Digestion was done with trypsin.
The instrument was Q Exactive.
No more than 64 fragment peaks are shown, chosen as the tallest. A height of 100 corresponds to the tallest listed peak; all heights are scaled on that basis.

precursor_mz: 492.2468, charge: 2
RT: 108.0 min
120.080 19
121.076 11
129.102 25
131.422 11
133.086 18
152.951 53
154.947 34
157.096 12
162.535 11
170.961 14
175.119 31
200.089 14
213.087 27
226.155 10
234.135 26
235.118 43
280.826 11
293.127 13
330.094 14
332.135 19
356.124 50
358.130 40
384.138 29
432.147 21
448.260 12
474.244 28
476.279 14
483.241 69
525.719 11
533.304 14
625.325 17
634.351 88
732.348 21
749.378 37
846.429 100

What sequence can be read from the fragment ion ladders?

The precursor at m/z 492.2468 with charge 2+ has a neutral mass of 982.479 Da.

y ions, from the C-terminus, starting at water plus a proton (19.018):
y1 175.119: +156.101 = R
y ion 476.279: +301.160 = unidentified residues
y ion 533.304: +57.025 = G
y ion 634.351: +101.047 = T
y ion 749.378: +115.027 = D
y ion 846.429: +97.051 = P
The gap from the last y ion to the whole peptide (MH+) is 137.06, which corresponds to H

Partial sequence: HPDTG<301.160>R.

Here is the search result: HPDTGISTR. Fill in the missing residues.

301.160: IST, 301.164 by calculation
Total: 982.483 Da calculated, 982.479 Da from the precursor.

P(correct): 0.99
Fragment annotation: y1 (175.12) | y4 (476.28) | y5 (533.30) | y6 (634.35) | y7 (749.38) | y8 (846.43) | b2 (235.12) | y7-NH3 (732.35) | b3-H2O (332.14) | precursor-H2O^2 (483.24) | int(PD) (213.09)